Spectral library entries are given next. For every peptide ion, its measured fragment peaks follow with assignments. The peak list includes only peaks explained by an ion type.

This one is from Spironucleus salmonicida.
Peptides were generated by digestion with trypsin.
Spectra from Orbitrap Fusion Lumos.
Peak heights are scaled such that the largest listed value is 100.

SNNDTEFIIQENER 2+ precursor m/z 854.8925
```text
175.118 ... 3 [y1]
185.054 ... 2 [b2-NH3]
202.082 ... 18 [b2]
230.076 ... 2 [int(ND)]
299.097 ... 4 [b3-NH3]
316.124 ... 3 [b3]
401.177 ... 2 [y3-NH3]
414.124 ... 3 [b4-NH3]
418.202 ... 18 [y3]
431.150 ... 14 [b4]
514.188 ... 3 [b5-H2O]
547.245 ... 21 [y4]
644.214 ... 9 [b6-NH3]
658.279 ... 8 [y5-NH3]
661.237 ... 5 [b6]
675.303 ... 61 [y5]
788.387 ... 100 [y6]
901.470 ... 64 [y7]
904.365 ... 5 [b8-NH3]
1048.539 ... 68 [y8]
1159.561 ... 4 [y9-H2O]
1177.581 ... 45 [y9]
1278.630 ... 32 [y10]
1393.656 ... 14 [y11]
1507.701 ... 4 [y12]
```
Certainty: secure

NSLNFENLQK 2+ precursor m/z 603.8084
```text
120.081 ... 7 [Imm-F]
147.112 ... 8 [y1]
174.087 ... 12 [a2]
202.081 ... 19 [b2]
315.164 ... 9 [b3]
502.296 ... 11 [y4]
631.338 ... 18 [y5]
778.403 ... 14 [y6]
892.448 ... 100 [y7]
988.510 ... 12 [y8-NH3]
1005.531 ... 44 [y8]
```
Certainty: secure